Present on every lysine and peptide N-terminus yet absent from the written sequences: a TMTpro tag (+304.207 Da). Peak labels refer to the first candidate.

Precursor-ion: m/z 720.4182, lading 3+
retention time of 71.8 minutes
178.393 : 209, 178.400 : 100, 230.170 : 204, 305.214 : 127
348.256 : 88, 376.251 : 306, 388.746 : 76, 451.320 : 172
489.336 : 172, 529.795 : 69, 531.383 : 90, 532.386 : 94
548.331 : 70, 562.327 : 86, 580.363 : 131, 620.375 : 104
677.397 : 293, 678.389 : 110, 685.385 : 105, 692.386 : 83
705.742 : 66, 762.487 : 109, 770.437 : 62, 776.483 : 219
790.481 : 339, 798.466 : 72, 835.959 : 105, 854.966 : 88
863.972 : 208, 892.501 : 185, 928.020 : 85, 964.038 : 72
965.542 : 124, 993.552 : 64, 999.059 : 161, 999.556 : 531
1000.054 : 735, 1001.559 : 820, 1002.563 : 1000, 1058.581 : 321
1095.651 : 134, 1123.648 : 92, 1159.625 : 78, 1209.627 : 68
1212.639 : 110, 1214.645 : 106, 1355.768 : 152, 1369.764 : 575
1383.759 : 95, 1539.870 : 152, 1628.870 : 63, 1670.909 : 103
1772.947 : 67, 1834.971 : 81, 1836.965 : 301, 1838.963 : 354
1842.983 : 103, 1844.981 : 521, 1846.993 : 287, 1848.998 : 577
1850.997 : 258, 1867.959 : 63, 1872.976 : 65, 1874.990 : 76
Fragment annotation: -
Call: not identified

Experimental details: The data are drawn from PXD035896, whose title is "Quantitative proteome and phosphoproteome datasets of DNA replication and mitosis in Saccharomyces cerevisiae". The specimen is from Saccharomyces cerevisiae. Sample conditions: strain: W303; material: cells; genotype: wild type; medium: YEPD (yeast extract, peptone, glucose); method: TMT isobaric labelling. The digest was prepared with trypsin. Fragmentation was carried out by HCD.